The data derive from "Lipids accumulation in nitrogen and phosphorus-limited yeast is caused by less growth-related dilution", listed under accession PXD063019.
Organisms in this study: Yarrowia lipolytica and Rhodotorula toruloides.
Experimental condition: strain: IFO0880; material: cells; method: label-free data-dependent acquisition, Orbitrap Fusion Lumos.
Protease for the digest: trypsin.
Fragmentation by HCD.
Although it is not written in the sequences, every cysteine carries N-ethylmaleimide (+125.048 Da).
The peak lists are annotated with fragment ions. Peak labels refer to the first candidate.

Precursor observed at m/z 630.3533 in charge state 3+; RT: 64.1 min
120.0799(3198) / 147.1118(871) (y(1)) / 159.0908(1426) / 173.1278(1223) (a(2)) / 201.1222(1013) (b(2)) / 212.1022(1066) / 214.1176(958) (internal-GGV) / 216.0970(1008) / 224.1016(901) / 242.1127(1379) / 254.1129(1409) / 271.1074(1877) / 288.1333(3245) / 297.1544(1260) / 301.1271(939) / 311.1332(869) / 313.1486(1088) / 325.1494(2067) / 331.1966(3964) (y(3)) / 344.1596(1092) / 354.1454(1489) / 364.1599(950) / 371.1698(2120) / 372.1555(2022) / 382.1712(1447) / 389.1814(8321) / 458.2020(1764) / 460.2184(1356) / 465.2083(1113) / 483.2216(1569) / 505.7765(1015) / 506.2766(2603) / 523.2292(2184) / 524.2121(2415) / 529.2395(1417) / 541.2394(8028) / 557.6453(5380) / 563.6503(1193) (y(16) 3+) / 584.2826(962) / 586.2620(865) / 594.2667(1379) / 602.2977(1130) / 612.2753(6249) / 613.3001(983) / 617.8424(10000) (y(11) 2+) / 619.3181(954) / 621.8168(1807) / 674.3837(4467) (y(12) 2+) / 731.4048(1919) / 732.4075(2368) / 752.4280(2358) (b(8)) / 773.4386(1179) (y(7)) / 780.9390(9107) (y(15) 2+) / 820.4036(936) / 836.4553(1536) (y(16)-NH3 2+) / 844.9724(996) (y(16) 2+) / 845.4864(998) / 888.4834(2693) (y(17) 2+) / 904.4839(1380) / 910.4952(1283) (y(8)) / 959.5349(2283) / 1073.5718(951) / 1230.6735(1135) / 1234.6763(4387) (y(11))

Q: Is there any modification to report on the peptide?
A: No modification to report.

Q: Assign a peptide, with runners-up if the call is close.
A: ISQGGVLPNIHSELLPSK (confidence 99%)